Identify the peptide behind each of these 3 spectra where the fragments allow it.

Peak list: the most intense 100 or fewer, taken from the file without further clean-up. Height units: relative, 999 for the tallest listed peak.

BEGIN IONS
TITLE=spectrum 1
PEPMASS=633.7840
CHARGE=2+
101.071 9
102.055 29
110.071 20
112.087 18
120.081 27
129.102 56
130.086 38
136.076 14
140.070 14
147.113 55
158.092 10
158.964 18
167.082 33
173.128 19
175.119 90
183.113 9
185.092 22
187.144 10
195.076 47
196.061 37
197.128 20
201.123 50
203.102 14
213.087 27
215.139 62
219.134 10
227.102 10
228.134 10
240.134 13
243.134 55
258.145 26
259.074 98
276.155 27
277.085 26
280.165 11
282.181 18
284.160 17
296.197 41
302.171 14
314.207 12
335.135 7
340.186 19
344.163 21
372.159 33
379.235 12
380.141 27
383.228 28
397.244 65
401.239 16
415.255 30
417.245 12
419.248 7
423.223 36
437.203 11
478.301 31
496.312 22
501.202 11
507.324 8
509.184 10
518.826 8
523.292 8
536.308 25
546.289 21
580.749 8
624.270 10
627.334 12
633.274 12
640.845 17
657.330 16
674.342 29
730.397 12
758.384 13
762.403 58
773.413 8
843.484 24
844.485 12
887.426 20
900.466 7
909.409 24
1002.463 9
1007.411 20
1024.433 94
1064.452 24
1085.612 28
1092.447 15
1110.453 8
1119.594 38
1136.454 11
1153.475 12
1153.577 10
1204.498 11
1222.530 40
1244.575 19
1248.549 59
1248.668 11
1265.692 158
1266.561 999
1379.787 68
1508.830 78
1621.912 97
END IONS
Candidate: IEDETFSTFR + a sodium ion in place of a proton (+21.982 Da) (site open) (confidence 40%)
Precursor neutral mass: 1265.553 Da
Peaks accounted for:
  1266.561 prec
  1024.433 y8
  175.119 y1
  215.139 a2
  243.134 b2
  102.055 imm. E
  380.141 b3
  120.081 imm. F
  1064.452 a9
  1007.411 y8-NH3
  887.426 y7
  112.087 imm. R-NH3
  657.330 y5
  1092.447 b9
  758.384 y6
  1153.475 y9
  1136.454 y9-NH3
  509.184 b4
  158.092 y1-NH3

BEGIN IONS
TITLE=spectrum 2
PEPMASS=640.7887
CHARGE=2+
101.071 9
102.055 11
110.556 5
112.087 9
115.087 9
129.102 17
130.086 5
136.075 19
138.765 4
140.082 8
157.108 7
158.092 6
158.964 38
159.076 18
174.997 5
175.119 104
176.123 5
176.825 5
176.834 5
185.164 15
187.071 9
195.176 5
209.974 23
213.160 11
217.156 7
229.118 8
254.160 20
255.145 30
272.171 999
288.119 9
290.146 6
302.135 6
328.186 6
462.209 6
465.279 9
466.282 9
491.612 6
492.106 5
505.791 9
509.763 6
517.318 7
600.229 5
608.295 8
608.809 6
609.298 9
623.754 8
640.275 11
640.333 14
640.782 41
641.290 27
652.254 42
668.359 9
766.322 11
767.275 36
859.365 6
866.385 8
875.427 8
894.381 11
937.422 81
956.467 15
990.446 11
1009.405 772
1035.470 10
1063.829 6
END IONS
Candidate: IEDSALNEDPR plus a sodium ion in place of a proton (+21.982 Da), site not determined (confidence 40%)
Precursor neutral mass: 1279.563 Da
Peaks accounted for:
  272.171 y2
  1009.405 b9
  175.119 y1
  255.145 y2-NH3
  254.160 y2-H2O
  159.076 int SA
  894.381 b8
  102.055 imm. E
  112.087 imm. R-NH3
  866.385 a8
  157.108 y1-H2O
  462.209 y8++
  158.092 y1-NH3
  176.123 y1 M+1

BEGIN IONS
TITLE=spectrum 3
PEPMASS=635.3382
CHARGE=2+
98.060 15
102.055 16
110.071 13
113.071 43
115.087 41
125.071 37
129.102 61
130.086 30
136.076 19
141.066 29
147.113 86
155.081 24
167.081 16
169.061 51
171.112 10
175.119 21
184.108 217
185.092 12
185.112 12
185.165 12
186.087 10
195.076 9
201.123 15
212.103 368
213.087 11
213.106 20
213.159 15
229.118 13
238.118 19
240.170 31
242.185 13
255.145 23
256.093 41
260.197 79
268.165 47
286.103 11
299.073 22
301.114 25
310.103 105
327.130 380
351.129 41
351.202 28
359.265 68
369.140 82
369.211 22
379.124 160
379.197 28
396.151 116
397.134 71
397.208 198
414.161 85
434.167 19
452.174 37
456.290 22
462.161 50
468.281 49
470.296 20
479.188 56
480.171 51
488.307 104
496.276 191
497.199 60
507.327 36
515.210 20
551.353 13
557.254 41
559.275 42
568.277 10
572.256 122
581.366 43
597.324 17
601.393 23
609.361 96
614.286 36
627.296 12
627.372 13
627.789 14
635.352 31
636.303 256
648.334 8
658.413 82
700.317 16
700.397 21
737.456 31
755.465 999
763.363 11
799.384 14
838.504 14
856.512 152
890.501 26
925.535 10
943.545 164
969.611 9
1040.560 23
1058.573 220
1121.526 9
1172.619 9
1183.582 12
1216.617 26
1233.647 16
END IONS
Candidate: [Delta:H(2)C(2)]-ANDSTPGIEVLK (confidence 85%)
Modified residues: an acetaldehyde adduct on the N-terminus
Calculated mass: 1268.6612 Da
Precursor mass error: +0.5 ppm
Explained intensity: 69%
Bonds covered: 11 of 11
Organism: Candidatus Nitrosocaldus
Precursor neutral mass: 1268.662 Da
Peaks accounted for:
  755.465 y7
  327.130 b3
  212.103 b2
  1058.573 y10
  184.108 a2
  397.208 int PGIE
  496.276 int PGIEV
  943.545 y9
  856.512 y8
  396.151 b4-H2O
  310.103 b3-NH3
  488.307 y4
  609.361 int PGIEVL
  147.113 y1
  414.161 b4
  658.413 y6
  260.197 y2
  397.134 b4-NH3
  359.265 y3
  129.102 y1-H2O
  497.199 b5-H2O
  268.165 int PGI
  737.456 y7-H2O
  130.086 y1-NH3
  155.081 int PG
  1040.560 y10-H2O
  601.393 y5
  369.211 int TPGI
  515.210 b5
  470.296 y4-H2O
  213.106 b2 M+1
  102.055 imm. E
  201.123 int EV-CO
  98.060 b1
  213.159 int VL
  838.504 y8-H2O
  242.185 y2-H2O
  229.118 int EV
  185.165 int VL-CO
  185.112 a2 M+1
  171.112 int GI
  925.535 y9-H2O
  1172.619 y11
  195.076 b2-NH3

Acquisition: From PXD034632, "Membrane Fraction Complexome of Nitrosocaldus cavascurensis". Taxon: Candidatus Nitrosocaldus cavascurensis. Recorded for this sample: material: cell membrane fraction; medium: freshwater medium with 1 mM ammonium chloride and 1 mM pyruvate; setting: bioreactor batch culture at 68 °C, pH 7.0; extract: n-dodecyl-beta-D-maltoside solubilized membrane proteins, blue-native PAGE gel bands. The sample was digested using trypsin. Mass spectrometer: Q Exactive HF. Charge deconvolution was applied to those fragments whose charge was readable.